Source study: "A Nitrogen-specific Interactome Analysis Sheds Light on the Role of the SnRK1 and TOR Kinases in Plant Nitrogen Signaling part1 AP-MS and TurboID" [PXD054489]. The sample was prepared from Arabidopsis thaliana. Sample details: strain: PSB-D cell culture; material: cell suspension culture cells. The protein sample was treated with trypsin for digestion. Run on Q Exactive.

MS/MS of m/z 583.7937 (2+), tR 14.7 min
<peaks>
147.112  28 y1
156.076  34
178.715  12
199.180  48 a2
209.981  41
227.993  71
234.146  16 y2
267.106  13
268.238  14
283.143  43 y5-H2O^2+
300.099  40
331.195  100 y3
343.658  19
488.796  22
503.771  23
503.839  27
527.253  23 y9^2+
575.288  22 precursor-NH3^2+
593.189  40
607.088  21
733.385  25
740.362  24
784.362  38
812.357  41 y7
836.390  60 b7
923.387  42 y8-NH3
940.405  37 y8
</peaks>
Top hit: LLQNDHDPSK [very high]
Modified residues: none; Theoretical neutral mass: 1165.5728 Da; Share of listed intensity explained: 50%; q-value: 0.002; Cleavage: one end was not made by the enzyme